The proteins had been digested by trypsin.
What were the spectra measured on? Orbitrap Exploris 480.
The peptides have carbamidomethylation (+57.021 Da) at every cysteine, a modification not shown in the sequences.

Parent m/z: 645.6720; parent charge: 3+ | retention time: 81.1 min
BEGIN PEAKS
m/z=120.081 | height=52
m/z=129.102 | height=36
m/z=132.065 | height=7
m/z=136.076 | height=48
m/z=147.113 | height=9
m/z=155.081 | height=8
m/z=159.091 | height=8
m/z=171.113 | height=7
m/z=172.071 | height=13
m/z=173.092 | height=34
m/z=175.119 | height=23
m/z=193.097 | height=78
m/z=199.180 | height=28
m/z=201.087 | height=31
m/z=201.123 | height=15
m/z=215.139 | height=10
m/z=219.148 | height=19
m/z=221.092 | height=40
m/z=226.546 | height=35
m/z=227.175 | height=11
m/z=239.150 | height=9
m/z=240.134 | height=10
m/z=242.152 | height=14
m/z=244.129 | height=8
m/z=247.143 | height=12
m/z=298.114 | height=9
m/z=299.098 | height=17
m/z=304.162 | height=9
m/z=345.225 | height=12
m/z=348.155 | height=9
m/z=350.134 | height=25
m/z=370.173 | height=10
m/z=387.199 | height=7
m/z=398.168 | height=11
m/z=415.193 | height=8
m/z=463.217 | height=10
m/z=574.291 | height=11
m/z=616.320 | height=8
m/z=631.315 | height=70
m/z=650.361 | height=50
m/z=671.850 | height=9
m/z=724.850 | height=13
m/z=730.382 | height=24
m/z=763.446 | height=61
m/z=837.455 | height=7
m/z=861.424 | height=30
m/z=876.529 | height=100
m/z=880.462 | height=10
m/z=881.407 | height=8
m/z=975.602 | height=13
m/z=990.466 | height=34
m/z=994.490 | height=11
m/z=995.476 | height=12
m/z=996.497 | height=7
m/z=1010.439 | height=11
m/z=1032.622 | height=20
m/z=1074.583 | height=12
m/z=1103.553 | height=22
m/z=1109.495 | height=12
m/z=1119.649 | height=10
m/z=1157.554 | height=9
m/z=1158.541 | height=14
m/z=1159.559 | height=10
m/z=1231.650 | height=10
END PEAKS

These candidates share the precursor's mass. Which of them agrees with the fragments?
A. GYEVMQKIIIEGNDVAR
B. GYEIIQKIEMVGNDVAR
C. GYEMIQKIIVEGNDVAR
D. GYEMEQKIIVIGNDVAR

Select B (GYEIIQKIEMVGNDVAR). In terms of matched b and y ions, the counts are 6 for A, 14 for B, 6 for C and 6 for D.

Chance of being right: 99%
Matched peaks: 175.119 is y1, 345.225 is y3, 574.291 is y5, 631.315 is y6, 730.382 is y7, 861.424 is y8, 990.466 is y9, 1103.553 is y10, 1231.650 is y11, 616.320 is y11++, 221.092 is b2, 350.134 is b3, 463.217 is b4, 1074.583 is b9, 193.097 is a2, 136.076 is immonium Y
Likely co-fragmented peptide: GNSGVILSQIFR/2 at m/z 645.86, with 172.071 is b2, 415.193 is b5, 650.361 is y5, 763.446 is y6, 876.529 is y7, 975.602 is y8, 1032.622 is y9, 1119.649 is y10